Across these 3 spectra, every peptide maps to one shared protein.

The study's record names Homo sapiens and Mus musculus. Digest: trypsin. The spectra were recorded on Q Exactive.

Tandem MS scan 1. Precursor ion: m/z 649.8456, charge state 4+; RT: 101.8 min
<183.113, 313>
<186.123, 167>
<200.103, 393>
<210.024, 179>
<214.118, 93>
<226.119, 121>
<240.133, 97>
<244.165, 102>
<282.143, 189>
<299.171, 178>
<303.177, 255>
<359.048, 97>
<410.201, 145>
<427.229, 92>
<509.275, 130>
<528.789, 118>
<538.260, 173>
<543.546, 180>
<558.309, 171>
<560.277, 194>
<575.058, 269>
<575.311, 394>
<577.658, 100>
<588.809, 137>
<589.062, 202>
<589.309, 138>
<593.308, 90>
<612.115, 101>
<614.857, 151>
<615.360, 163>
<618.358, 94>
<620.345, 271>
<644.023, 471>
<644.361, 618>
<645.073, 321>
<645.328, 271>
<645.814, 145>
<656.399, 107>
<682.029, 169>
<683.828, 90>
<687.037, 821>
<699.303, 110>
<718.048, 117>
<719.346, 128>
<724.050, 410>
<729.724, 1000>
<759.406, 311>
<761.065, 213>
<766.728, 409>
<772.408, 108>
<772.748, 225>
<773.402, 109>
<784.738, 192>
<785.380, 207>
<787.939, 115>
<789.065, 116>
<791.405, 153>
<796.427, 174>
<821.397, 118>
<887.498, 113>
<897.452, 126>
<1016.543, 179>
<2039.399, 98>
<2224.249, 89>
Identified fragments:
| m/z | ion |
|---|---|
| 183.113 | a2 |
| 282.143 | b3 |
| 299.171 | int VAQ |
| 303.177 | y2 |
| 410.201 | b4 |
| 427.229 | int VAQQ |
| 538.260 | b5 |
| 558.309 | y9^2+ |
| 560.277 | y4 |
| 577.658 | y14^3+ |
| 614.857 | y10^2+ |
| 615.360 | y10^2+ isotope |
| 620.345 | y15^3+ |
| 644.023 | y16^3+ |
| 644.361 | y16^3+ isotope |
| 687.037 | y17^3+ |
| 729.724 | y18^3+ |
| 759.406 | y6 |
| 772.408 | y19^3+ |
| 772.748 | y19^3+ isotope |
| 787.939 | y13^2+ |
| 887.498 | y7 |
| 1016.543 | y8 |
Candidate sequences:
- (pyro)-QVAQQEAQRAQFLVEKAKQEQR: 0.99

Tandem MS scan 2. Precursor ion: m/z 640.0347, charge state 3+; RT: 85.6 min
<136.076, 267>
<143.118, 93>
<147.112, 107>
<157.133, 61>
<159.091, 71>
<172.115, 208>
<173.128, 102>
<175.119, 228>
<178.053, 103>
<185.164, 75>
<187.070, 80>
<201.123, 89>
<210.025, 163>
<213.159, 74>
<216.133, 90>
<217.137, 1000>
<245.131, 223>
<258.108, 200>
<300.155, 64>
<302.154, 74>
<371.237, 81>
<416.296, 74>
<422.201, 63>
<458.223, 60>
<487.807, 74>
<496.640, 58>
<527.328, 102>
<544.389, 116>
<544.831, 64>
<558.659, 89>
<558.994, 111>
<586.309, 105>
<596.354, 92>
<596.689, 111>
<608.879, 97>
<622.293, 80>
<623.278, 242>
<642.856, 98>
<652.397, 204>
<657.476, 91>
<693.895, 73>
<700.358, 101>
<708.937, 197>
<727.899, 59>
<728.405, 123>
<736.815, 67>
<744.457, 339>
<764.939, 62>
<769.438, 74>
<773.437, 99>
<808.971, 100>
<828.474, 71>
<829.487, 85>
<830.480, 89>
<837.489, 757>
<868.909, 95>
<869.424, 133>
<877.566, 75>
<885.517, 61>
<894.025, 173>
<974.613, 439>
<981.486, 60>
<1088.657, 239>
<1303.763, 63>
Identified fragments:
| m/z | ion |
|---|---|
| 136.076 | immonium Y |
| 147.112 | y1 |
| 173.128 | int LS-CO |
| 187.070 | int GE |
| 201.123 | int LS |
| 216.133 | int SK |
| 217.137 | a2 |
| 245.131 | b2 |
| 258.108 | int GEA |
| 300.155 | int LGE |
| 302.154 | b3 |
| 416.296 | y3 |
| 487.807 | y8^2+ |
| 544.389 | y4 |
| 544.831 | y9^2+ |
| 558.659 | y15^3+ |
| 558.994 | y15^3+ isotope |
| 596.354 | y16^3+ |
| 596.689 | y16^3+ isotope |
| 608.879 | y10^2+ |
| 652.397 | y11^2+ |
| 657.476 | y5 |
| 708.937 | y12^2+ |
| 744.457 | y13^2+ |
| 808.971 | y14^2+ |
| 828.474 | y15-H2O^2+ |
| 837.489 | y15^2+ |
| 877.566 | y7 |
| 885.517 | y16-NH3^2+ |
| 894.025 | y16^2+ |
| 974.613 | y8 |
| 1088.657 | y9 |
Candidate sequences:
- MLGEALSKNPGYIKLRK: 0.99

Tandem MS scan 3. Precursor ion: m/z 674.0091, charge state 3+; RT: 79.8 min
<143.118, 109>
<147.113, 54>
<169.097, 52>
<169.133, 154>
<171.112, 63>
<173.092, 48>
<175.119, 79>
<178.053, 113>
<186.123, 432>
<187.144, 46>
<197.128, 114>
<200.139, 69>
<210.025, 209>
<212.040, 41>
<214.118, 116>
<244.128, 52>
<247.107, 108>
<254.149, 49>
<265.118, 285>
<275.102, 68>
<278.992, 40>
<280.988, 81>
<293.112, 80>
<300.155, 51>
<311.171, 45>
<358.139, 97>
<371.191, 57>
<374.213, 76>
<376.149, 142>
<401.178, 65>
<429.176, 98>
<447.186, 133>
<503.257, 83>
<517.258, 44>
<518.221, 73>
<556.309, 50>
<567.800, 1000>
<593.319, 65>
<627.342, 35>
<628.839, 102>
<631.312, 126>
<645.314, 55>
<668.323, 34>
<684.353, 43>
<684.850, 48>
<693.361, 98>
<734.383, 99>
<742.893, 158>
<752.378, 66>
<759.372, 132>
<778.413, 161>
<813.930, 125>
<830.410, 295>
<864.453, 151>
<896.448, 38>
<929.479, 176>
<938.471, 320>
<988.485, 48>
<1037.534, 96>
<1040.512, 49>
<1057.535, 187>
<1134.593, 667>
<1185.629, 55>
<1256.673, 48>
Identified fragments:
| m/z | ion |
|---|---|
| 143.118 | int AV-CO |
| 171.112 | int AV |
| 173.092 | int TA |
| 175.119 | y1 |
| 200.139 | int AK |
| 244.128 | int TAA |
| 265.118 | a2 |
| 275.102 | b2-H2O |
| 293.112 | b2 |
| 300.155 | int AVE |
| 371.191 | int AAVE |
| 374.213 | y3 |
| 376.149 | b3-H2O |
| 447.186 | b4-H2O |
| 503.257 | y4 |
| 518.221 | b5-H2O |
| 593.319 | y10^2+ |
| 628.839 | y11^2+ |
| 631.312 | y5 |
| 684.353 | y12-H2O^2+ |
| 684.850 | y12-NH3^2+ |
| 693.361 | y12^2+ |
| 734.383 | y13-NH3^2+ |
| 742.893 | y13^2+ |
| 759.372 | y6 |
| 778.413 | y14^2+ |
| 813.930 | y15^2+ |
| 830.410 | y7 |
| 864.453 | y16^2+ |
| 929.479 | y8 |
| 1040.512 | y9-NH3 |
| 1057.535 | y9 |
| 1185.629 | y10 |
| 1256.673 | y11 |
Candidate sequences:
- EYTAAVEAKQVAQQEAQR: 0.99

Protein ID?
Prohibitin-2 (PHB2, Q99623, Homo sapiens).

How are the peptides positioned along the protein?
EYTAAVEAKQVAQQEAQR (192-209), QVAQQEAQRAQFLVEKAKQEQR (201-222), MLGEALSKNPGYIKLRK (237-253).

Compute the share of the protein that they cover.
48 of 299 residues covered (16%).